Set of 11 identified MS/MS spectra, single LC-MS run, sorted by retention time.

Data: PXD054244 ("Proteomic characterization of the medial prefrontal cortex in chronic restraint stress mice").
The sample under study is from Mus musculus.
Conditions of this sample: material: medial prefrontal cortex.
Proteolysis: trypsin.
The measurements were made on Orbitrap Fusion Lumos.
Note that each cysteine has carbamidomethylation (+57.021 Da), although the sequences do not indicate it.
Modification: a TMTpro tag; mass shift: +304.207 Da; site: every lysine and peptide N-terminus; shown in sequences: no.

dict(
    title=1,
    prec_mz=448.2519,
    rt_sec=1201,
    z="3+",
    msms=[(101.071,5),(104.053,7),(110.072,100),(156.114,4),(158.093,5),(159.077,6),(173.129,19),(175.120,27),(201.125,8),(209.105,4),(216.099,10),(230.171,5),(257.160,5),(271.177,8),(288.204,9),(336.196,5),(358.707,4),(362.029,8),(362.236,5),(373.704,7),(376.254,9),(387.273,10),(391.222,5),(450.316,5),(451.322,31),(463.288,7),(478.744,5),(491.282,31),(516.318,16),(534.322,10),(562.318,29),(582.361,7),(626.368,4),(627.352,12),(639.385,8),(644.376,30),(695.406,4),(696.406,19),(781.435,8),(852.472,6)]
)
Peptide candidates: {"GEAHQEVLR": 0.99}
PTMs: only the fixed ones; Chemical formula: C51[13C]7H96N16[15N]2O18; Monoisotopic mass: 1341.7326 Da; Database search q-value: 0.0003; Measured neutral mass: 1341.734 Da
Ions assigned:
m/z 175.120: y1
m/z 288.204: y2
m/z 387.273: y3
m/z 516.318: y4
m/z 644.376: y5
m/z 781.435: y6
m/z 391.222: y6++
m/z 852.472: y7
m/z 362.236: b1
m/z 491.282: b2
m/z 562.318: b3
m/z 478.744: b6++
m/z 158.093: y1-NH3
m/z 271.177: y2-NH3
m/z 626.368: y5-H2O
m/z 627.352: y5-NH3
m/z 463.288: a2
m/z 534.322: a3
m/z 209.105: internal AH
m/z 101.071: immonium Q
m/z 110.072: immonium H

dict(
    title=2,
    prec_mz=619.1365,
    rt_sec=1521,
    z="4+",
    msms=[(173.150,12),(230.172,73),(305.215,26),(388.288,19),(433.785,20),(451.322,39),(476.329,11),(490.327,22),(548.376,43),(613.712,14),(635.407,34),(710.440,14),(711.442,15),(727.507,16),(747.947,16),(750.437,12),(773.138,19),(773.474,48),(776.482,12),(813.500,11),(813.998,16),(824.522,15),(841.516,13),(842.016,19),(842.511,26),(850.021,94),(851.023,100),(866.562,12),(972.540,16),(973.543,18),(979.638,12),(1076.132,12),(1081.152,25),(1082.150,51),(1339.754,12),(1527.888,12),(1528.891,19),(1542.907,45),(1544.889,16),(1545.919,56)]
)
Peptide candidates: {"KELPSKQDSPK": 0.99}
PTMs: only the fixed ones; Chemical formula: C86[13C]28H193N19[15N]8O31; Monoisotopic mass: 2472.5058 Da; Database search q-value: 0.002; Measured neutral mass: 2472.517 Da
Ions assigned:
m/z 451.322: y1
m/z 548.376: y2
m/z 635.407: y3
m/z 750.437: y4
m/z 747.947: y8++
m/z 866.562: b2
m/z 433.785: b2++
m/z 490.327: b3++
m/z 613.712: b8+++
m/z 305.215: tag ion

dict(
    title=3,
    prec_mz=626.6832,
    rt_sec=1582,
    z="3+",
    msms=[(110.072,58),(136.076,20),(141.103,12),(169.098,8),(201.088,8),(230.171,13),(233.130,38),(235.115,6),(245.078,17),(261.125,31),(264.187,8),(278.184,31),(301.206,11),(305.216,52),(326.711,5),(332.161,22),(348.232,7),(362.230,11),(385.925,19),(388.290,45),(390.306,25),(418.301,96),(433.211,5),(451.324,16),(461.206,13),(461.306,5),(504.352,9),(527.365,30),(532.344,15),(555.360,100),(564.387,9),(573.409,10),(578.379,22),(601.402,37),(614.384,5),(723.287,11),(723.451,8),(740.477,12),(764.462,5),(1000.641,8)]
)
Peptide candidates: {"LHPAKPYAEED": 0.99}
PTMs: only the fixed ones; Chemical formula: C73[13C]14H134N16[15N]4O25; Monoisotopic mass: 1877.0180 Da; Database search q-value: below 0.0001; Measured neutral mass: 1877.028 Da
Ions assigned:
m/z 723.287: y6
m/z 418.301: b1
m/z 555.360: b2
m/z 278.184: b2++
m/z 326.711: b3++
m/z 723.451: b4
m/z 362.230: b4++
m/z 578.379: b5++
m/z 245.078: y2-H2O
m/z 390.306: a1
m/z 527.365: a2
m/z 141.103: internal PA-CO
m/z 169.098: internal PA
m/z 201.088: internal AE
m/z 233.130: internal PY-CO
m/z 261.125: internal PY
m/z 332.161: internal PYA
m/z 461.206: internal PYAE
m/z 504.352: internal AK
m/z 601.402: internal PAK
m/z 764.462: internal AKPY
m/z 110.072: immonium H
m/z 136.076: immonium Y
m/z 305.216: tag ion

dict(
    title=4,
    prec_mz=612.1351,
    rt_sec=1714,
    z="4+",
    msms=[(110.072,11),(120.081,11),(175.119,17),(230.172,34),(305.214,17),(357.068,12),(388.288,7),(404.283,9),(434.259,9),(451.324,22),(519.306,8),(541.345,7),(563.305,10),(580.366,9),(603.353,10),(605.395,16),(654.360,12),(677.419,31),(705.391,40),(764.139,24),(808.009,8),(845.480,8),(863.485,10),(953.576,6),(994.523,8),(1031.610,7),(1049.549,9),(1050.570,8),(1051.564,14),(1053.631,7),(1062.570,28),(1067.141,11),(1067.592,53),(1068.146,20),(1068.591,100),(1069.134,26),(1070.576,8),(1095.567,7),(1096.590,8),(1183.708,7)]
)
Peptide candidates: {"EEIKVEKPEK": 0.90}
PTMs: only the fixed ones; Chemical formula: C86[13C]28H193N17[15N]8O31; Monoisotopic mass: 2444.4997 Da; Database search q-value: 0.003; Measured neutral mass: 2444.511 Da
Ions assigned:
m/z 451.324: y1
m/z 580.366: y2
m/z 677.419: y3
m/z 434.259: b1
m/z 563.305: b2
m/z 305.214: tag ion

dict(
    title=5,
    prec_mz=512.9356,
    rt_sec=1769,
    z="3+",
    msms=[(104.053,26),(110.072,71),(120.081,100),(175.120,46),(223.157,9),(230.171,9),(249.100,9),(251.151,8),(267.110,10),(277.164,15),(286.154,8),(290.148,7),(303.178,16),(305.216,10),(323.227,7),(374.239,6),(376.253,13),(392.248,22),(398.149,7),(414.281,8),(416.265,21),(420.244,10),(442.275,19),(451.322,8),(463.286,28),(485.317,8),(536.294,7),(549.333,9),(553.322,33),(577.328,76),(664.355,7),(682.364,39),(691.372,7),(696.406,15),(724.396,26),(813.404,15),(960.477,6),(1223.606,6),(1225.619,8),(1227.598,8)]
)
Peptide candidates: {"SANFMEHIQR": 0.99}
PTMs: only the fixed ones; Chemical formula: C60[13C]7H106N18[15N]2O19S; Monoisotopic mass: 1535.7839 Da; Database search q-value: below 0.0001; Measured neutral mass: 1535.785 Da
Ions assigned:
m/z 175.120: y1
m/z 303.178: y2
m/z 416.265: y3
m/z 553.322: y4
m/z 277.164: y4++
m/z 682.364: y5
m/z 813.404: y6
m/z 960.477: y7
m/z 392.248: b1
m/z 463.286: b2
m/z 577.328: b3
m/z 724.396: b4
m/z 286.154: y2-NH3
m/z 536.294: y4-NH3
m/z 664.355: y5-H2O
m/z 549.333: a3
m/z 696.406: a4
m/z 223.157: internal HI-CO
m/z 249.100: internal EH-H2O
m/z 251.151: internal HI
m/z 267.110: internal EH
m/z 398.149: internal MEH
m/z 104.053: immonium M
m/z 110.072: immonium H
m/z 120.081: immonium F
m/z 305.216: tag ion

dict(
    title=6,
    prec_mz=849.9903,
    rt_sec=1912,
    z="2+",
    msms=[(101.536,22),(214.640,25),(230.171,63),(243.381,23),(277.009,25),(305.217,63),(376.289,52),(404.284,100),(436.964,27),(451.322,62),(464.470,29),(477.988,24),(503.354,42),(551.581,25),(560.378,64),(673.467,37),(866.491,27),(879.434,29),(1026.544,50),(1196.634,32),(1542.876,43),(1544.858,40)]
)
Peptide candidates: {"VVGICGTQEK": 0.99}
PTMs: only the fixed ones; Chemical formula: C61[13C]14H129N15[15N]4O22S; Monoisotopic mass: 1697.9631 Da; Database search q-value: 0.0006; Measured neutral mass: 1697.966 Da
Ions assigned:
m/z 451.322: y1
m/z 866.491: y5
m/z 1196.634: y8
m/z 404.284: b1
m/z 503.354: b2
m/z 560.378: b3
m/z 673.467: b4
m/z 376.289: a1
m/z 305.217: tag ion

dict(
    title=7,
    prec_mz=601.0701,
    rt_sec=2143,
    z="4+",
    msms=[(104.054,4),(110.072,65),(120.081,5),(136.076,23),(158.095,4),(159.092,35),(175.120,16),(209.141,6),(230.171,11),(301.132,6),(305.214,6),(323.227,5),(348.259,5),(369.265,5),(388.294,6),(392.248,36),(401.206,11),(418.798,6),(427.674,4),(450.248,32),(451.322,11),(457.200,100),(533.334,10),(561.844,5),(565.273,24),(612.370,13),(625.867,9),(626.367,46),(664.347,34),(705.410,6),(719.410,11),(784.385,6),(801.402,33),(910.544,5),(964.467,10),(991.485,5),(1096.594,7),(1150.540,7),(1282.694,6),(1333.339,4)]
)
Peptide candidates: {"KVNDGEWYHVDFQR": 0.99}
PTMs: only the fixed ones; Chemical formula: C97[13C]14H163N25[15N]4O30; Monoisotopic mass: 2400.2472 Da; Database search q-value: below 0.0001; Measured neutral mass: 2400.251 Da
Ions assigned:
m/z 175.120: y1
m/z 450.248: y3
m/z 565.273: y4
m/z 664.347: y5
m/z 801.402: y6
m/z 401.206: y6++
m/z 964.467: y7
m/z 1150.540: y8
m/z 369.265: b1++
m/z 418.798: b2++
m/z 533.334: b4++
m/z 561.844: b5++
m/z 626.367: b6++
m/z 719.410: b7++
m/z 158.095: y1-NH3
m/z 784.385: y6-NH3
m/z 301.132: internal YH
m/z 110.072: immonium H
m/z 120.081: immonium F
m/z 136.076: immonium Y
m/z 159.092: immonium W
m/z 305.214: tag ion

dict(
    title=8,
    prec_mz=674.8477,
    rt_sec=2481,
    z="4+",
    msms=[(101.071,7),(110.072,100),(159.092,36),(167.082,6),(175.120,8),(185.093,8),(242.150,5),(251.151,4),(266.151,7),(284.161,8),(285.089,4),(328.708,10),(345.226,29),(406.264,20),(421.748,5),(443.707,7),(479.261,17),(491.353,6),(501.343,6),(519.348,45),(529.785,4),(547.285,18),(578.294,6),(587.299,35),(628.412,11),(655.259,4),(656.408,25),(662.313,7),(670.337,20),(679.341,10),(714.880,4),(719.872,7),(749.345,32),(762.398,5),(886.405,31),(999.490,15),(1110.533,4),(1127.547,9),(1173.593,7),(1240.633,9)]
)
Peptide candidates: {"TLHWDTDPSVLQLHSDSDLGR": 0.99}
PTMs: only the fixed ones; Chemical formula: C111[13C]7H183N31[15N]2O39; Monoisotopic mass: 2695.3526 Da; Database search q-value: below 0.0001; Measured neutral mass: 2695.362 Da
Ions assigned:
m/z 175.120: y1
m/z 345.226: y3
m/z 547.285: y5
m/z 662.313: y6
m/z 749.345: y7
m/z 886.405: y8
m/z 443.707: y8++
m/z 999.490: y9
m/z 1127.547: y10
m/z 1240.633: y11
m/z 762.398: y14++
m/z 406.264: b1
m/z 519.348: b2
m/z 656.408: b3
m/z 328.708: b3++
m/z 421.748: b4++
m/z 479.261: b5++
m/z 529.785: b6++
m/z 1173.593: b7
m/z 587.299: b7++
m/z 679.341: b9++
m/z 501.343: b2-H2O
m/z 578.294: b7-H2O++
m/z 719.872: b10-H2O++
m/z 491.353: a2
m/z 628.412: a3
m/z 167.082: internal PS-H2O
m/z 185.093: internal PS
m/z 242.150: internal LQ
m/z 251.151: internal LH
m/z 266.151: internal PSV-H2O
m/z 284.161: internal PSV
m/z 101.071: immonium Q
m/z 110.072: immonium H
m/z 159.092: immonium W

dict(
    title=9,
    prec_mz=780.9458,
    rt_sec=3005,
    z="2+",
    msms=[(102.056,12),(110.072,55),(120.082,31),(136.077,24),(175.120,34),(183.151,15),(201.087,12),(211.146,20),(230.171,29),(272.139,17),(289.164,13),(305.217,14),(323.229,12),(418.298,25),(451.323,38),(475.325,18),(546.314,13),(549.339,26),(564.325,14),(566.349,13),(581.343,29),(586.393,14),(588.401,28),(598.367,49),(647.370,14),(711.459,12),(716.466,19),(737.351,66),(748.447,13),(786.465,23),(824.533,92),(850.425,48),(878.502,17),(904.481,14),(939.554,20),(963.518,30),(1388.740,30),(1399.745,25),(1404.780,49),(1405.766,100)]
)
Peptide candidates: {"GMEDLIPLVNR": 0.99}
PTMs: only the fixed ones; Chemical formula: C62[13C]7H118N16[15N]2O20S; Monoisotopic mass: 1559.8666 Da; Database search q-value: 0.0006; Measured neutral mass: 1559.877 Da
Ions assigned:
m/z 175.120: y1
m/z 289.164: y2
m/z 598.367: y5
m/z 711.459: y6
m/z 824.533: y7
m/z 939.554: y8
m/z 737.351: b4
m/z 850.425: b5
m/z 963.518: b6
m/z 272.139: y2-NH3
m/z 581.343: y5-NH3
m/z 102.056: immonium E
m/z 305.217: tag ion

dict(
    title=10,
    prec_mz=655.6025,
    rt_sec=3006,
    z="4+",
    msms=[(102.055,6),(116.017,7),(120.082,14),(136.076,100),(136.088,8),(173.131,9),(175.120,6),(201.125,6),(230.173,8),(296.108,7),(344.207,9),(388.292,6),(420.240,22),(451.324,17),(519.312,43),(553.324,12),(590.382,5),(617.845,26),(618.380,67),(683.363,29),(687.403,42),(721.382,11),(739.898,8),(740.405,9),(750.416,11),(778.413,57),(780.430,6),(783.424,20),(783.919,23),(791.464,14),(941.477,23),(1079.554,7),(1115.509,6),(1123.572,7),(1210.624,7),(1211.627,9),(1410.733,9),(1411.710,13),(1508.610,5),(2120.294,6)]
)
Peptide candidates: {"DVVCYLSLMETGRPQDK": 0.99}
PTMs: only the fixed ones; Chemical formula: C101[13C]14H189N25[15N]4O35S2; Monoisotopic mass: 2618.3693 Da; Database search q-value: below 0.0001; Measured neutral mass: 2618.381 Da
Ions assigned:
m/z 451.324: y1
m/z 791.464: y4
m/z 553.324: y7++
m/z 617.845: y8++
m/z 683.363: y9++
m/z 739.898: y10++
m/z 783.424: y11++
m/z 420.240: b1
m/z 519.312: b2
m/z 618.380: b3
m/z 778.413: b4
m/z 941.477: b5
m/z 1123.572: b7-H2O
m/z 590.382: a3
m/z 750.416: a4
m/z 173.131: internal LS-CO
m/z 201.125: internal LS
m/z 102.055: immonium E
m/z 136.076: immonium Y
m/z 740.405: y10++ M+1
m/z 783.919: y11++ M+1

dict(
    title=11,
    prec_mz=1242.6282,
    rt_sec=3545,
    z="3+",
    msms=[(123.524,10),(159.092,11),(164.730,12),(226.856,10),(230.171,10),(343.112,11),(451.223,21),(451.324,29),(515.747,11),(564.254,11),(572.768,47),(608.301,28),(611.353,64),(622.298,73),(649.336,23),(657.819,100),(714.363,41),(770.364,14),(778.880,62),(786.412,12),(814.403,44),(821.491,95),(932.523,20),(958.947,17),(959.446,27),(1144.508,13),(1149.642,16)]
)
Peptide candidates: {"TQDHDENVALEACEFWLTLAEQPICK": 0.99}
PTMs: only the fixed ones; Chemical formula: C151[13C]14H255N37[15N]4O52S2; Monoisotopic mass: 3724.8362 Da; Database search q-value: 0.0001; Measured neutral mass: 3724.863 Da
Ions assigned:
m/z 451.324: y1
m/z 611.353: y2
m/z 821.491: y4
m/z 1149.642: y7
m/z 649.336: b3
m/z 786.412: b4
m/z 451.223: b5++
m/z 515.747: b6++
m/z 1144.508: b7
m/z 572.768: b7++
m/z 622.298: b8++
m/z 657.819: b9++
m/z 714.363: b10++
m/z 778.880: b11++
m/z 814.403: b12++
m/z 958.947: b14++
m/z 932.523: y5-NH3
m/z 564.254: b7-NH3++
m/z 770.364: b11-NH3++
m/z 159.092: immonium W
m/z 959.446: b14++ M+1